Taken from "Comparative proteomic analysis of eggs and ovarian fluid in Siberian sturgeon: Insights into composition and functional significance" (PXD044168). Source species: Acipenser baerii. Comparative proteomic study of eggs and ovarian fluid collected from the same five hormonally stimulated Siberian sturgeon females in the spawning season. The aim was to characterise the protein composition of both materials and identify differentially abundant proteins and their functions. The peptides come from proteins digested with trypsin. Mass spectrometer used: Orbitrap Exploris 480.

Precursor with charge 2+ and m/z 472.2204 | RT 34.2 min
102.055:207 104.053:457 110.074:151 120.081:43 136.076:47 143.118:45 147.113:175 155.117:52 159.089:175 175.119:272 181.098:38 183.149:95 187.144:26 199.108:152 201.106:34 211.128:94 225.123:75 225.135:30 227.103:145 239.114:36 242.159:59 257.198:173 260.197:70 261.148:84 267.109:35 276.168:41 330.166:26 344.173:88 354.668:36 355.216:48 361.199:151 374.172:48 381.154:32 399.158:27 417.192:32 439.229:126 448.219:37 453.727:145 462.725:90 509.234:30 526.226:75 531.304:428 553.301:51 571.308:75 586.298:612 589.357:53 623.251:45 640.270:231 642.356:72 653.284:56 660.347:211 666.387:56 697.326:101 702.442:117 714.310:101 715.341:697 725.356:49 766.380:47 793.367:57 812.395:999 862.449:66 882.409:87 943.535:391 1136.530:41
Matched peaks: y6 812.395, y5 715.341, y4 586.298, Imm-M 104.053, y1 175.119, Imm-E 102.055, internal PE-CO 199.108, internal PE 227.103, y3 439.229, y5-H2O 697.326, internal PEF 374.172, Imm-Y 136.076, Imm-F 120.081, y2 276.168, a2 201.106
Leading candidate: MPEFYTR
Assignment confidence: almost certain, 99%
Calculated monoisotopic mass: 942.4269 Da
Mass error: -0.7 ppm
Protein match: Argininosuccinate synthase (ass1, A0AAD8FU30)
Neutral mass: 942.426 Da
Order taken from the database: none